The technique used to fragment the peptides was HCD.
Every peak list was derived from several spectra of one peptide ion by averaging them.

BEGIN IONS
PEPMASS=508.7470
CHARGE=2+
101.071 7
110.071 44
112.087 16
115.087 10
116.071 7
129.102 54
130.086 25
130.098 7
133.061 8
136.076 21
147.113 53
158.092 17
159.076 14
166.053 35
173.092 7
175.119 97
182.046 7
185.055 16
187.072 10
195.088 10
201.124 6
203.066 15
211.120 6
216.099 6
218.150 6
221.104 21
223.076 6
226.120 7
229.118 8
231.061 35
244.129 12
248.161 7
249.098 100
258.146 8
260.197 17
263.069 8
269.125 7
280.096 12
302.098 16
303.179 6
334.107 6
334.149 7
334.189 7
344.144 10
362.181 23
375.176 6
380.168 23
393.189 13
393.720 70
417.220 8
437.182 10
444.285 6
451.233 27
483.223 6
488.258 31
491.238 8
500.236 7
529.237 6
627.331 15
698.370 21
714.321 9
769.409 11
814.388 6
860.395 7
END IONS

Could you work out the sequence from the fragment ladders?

The precursor sits at m/z 508.7470 with charge 2+, so the neutral mass is 1015.479 Da.

Reading the y ions from the C-terminus, with water plus a proton (19.018) as the start:
y1 175.119: +156.101 = R
y2 303.179: +128.060 = Q
y3 417.220: +114.041 = N
y4 488.258: +71.038 = A
Spacing between the final y ion and MH+: 528.23 = an unassigned stretch

b series | from N-terminus | start H+ (1.007):
b2 231.061: +230.054 = a mass that would fit D + D
b3 302.098: +71.037 = A
b5 529.237: +227.139 = a gap that could be A + R, or L/I + N, or Q + V
b7 714.321: +185.084 = a gap that could be A + N, or G + Q
Going from the last b ion to the whole peptide (MH+ minus water): 284.16 = a gap that could be Q + R

Result: {230.054}A{227.139}ANQR, incomplete where a mass is shown.

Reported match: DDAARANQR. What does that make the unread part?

- DD: calculated 230.054, observed 230.054
- AR: calculated 227.138, observed 227.139
Calculated mass 1015.480 Da; observed 1015.479 Da.

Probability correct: 0.99
Fragment matches: Imm-Q = 101.071; Imm-R-NH3 = 112.087; y1-NH3 = 158.092; y1 = 175.119; a2 = 203.066; b2 = 231.061; b3 = 302.098; y2 = 303.179; y7++ = 393.720; y3 = 417.220; y8++ = 451.233; y4 = 488.258; precursor-NH3++ = 500.236; b5 = 529.237; y5-NH3 = 627.331; y6-NH3 = 698.370; b7 = 714.321; y7-NH3 = 769.409